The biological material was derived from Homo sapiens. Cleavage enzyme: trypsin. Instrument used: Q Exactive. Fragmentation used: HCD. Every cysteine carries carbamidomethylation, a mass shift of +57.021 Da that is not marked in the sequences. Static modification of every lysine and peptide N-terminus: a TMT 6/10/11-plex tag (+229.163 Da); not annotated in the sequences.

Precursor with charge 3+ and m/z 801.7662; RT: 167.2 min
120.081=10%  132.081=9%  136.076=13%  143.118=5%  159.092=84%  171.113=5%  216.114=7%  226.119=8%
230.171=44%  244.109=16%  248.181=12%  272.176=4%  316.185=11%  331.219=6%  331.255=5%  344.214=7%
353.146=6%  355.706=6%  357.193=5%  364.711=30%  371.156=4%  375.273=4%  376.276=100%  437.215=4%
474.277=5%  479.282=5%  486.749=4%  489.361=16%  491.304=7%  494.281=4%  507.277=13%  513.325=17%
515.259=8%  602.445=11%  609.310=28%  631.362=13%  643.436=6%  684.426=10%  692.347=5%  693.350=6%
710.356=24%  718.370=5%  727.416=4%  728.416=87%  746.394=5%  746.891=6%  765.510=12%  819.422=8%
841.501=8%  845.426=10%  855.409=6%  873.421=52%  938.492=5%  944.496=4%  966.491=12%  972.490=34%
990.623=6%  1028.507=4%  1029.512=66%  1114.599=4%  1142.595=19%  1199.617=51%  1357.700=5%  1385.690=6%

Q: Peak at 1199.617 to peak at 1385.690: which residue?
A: A residue mass of 186.079, that of tryptophan (W), matches the observed gap of 186.073.

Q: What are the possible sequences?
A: TYDTYVGIGWLIPGM[+15.9949]DK [high, 90%]

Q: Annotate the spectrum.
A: y1 (376.276), y2 (491.304), b1 (331.219), b2 (494.281), b3 (609.310), b4 (710.356), b5 (873.421), b6 (972.490), b7 (1029.512), b8 (1142.595), b9 (1199.617), b10 (1385.690), y2-NH3 (474.277), y4-CH4SO (631.362), y5-CH4SO (728.416), y6-CH4SO (841.501), b4-H2O (692.347), b5-H2O (855.409), a5 (845.426), a6 (944.496), a8 (1114.599), a10 (1357.700), int. GI-CO (143.118), int. GI (171.113), int. GW-CO (216.114), int. GW (244.109), int. IGW (357.193), imm(Y) (136.076), imm(W) (159.092), intact tag (230.171)